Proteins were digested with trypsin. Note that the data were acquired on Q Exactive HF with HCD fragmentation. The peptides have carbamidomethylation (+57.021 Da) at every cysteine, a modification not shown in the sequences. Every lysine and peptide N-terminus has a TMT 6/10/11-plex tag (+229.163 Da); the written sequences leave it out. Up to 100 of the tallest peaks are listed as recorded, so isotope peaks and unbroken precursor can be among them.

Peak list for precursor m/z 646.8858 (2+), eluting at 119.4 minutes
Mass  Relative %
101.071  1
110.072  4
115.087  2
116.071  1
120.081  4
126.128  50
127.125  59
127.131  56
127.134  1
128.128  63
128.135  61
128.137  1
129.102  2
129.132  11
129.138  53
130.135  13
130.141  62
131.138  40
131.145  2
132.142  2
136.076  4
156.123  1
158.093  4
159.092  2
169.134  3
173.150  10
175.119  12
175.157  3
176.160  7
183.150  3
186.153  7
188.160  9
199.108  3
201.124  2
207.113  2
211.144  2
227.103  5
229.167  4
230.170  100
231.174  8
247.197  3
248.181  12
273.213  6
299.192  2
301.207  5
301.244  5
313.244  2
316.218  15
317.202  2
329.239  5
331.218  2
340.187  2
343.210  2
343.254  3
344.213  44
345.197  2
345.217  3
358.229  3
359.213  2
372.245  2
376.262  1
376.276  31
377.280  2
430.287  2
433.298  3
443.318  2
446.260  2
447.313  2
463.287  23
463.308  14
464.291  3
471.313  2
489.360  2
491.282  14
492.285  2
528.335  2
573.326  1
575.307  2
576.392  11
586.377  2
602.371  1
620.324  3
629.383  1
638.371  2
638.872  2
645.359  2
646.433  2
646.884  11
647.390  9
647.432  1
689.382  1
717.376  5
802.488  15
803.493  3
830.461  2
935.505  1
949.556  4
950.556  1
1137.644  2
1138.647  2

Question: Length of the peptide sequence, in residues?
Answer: The peptide is 7 residues long.

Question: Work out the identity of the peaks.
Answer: 120.081 (Imm-F), 126.128 (tag reporter), 127.125 (tag reporter), 127.131 (tag reporter), 127.134 (tag reporter), 128.128 (tag reporter), 128.135 (tag reporter), 128.137 (tag reporter), 129.132 (tag reporter), 129.138 (tag reporter), 130.135 (tag reporter), 130.141 (tag reporter), 131.138 (tag reporter), 131.145 (tag reporter), 132.142 (tag reporter M+1), 230.170 (intact tag), 231.174 (intact tag M+1), 316.218 (a1), 340.187 (internal PEL), 344.213 (b1), 345.217 (b1 M+1), 376.276 (y1), 377.280 (y1 M+1), 463.287 (a2), 463.308 (y2), 464.291 (a2 M+1), 491.282 (b2), 492.285 (b2 M+1), 576.392 (y3), 638.371 (precursor-NH3(2+)), 638.872 (precursor-NH3(2+) M+1), 646.884 (precursor(2+)), 647.390 (precursor(2+) M+1), 689.382 (a4), 717.376 (b4), 802.488 (y5), 803.493 (y5 M+1), 830.461 (b5), 949.556 (y6), 950.556 (y6 M+1)

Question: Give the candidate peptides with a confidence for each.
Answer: NFPELSK
Reliability: 98%

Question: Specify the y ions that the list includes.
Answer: y1, y2, y3, y5 and y6.

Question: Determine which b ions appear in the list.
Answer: b1, b2, b4 and b5.

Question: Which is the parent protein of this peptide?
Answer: peptidylprolyl isomerase (EMIHUDRAFT_447400, R1E2G0), residues 223 to 229 (shared; other genes: 1).

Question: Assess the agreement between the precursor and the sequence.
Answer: Calculation gives m/z 646.8844, hence an error of +2.2 ppm.